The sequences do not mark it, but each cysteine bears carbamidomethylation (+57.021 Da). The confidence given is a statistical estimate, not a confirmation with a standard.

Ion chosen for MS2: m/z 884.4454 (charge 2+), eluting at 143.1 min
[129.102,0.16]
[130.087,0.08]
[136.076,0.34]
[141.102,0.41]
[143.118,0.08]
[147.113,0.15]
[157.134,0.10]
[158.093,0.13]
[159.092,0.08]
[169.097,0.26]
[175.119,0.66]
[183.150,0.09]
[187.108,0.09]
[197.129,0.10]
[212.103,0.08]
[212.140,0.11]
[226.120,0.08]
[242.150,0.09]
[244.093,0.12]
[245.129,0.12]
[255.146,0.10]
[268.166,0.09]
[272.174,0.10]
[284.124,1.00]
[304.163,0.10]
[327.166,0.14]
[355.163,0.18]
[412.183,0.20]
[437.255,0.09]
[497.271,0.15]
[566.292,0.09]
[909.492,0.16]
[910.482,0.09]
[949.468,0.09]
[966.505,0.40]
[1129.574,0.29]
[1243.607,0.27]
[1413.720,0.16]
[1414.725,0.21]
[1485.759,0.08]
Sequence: PADAGLNYGPFVEYVR
Probability correct: 99%
Chemical formula: C82H118N20O24
Calculated monoisotopic mass: 1766.8628 Da
Precursor mass error: +7.6 ppm
Matched intensity: 74%
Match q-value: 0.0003
Organism: Chlamydomonas reinhardtii
Observed mass: 1766.876 Da
Order not fixed by the main ion series: P1-A2, P10-V12, Y14-V15
What each peak is: {"284.124": "b3", "175.119": "y1", "141.102": "a2", "966.505": "y8", "136.076": "Imm-Y", "1129.574": "y9", "1243.607": "y10", "169.097": "b2", "1414.725": "y12 M+1", "412.183": "b5", "355.163": "b4", "909.492": "y7", "1413.720": "y12", "327.166": "a4", "158.093": "y1-NH3", "244.093": "int(DAG)", "245.129": "int(PF)", "437.255": "y3", "242.150": "int(AGL)", "949.468": "y8-NH3", "566.292": "y4"}

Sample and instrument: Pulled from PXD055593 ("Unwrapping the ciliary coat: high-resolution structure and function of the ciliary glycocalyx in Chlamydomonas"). The material is from Chlamydomonas reinhardtii. Recorded for this sample: strain: M32; genotype: wild type; material: isolated cilia. The peptides result from digestion with trypsin. The instrument was Q Exactive HF, and the fragmentation method was HCD.